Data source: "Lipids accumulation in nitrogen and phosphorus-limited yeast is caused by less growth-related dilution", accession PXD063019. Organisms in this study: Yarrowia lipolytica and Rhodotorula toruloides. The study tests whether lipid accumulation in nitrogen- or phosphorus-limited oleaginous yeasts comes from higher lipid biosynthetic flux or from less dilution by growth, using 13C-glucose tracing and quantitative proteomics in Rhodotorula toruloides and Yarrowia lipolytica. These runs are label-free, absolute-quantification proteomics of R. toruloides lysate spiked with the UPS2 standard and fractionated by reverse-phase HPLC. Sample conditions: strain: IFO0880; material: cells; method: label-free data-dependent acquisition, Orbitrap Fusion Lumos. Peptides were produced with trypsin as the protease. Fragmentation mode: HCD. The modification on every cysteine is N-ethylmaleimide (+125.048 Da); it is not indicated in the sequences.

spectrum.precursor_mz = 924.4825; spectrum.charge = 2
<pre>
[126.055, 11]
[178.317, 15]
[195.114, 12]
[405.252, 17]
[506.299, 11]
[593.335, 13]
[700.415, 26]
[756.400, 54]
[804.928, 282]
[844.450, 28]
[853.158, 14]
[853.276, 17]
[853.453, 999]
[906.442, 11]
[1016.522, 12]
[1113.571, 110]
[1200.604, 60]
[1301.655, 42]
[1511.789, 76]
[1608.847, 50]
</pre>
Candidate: AAPPPLTSPGGSDIAVNQR
P(correct): 90%
Modified residues: none; Precursor mass error: -1.8 ppm; Measured neutral mass: 1846.950 Da; Stretches of unproven order: P5-L6, G10-D13, I14-R19
Marked peaks:
ion	m/z
y6	700.415
y10	1016.522
y11	1113.571
y12	1200.604
y13	1301.655
y15	1511.789
y15++	756.400
y16	1608.847
y16++	804.928
y17++	853.453
y17-H2O++	844.450
int. PP	195.114
int. PPPL	405.252
int. PPPLT	506.299
int. PPPLTS	593.335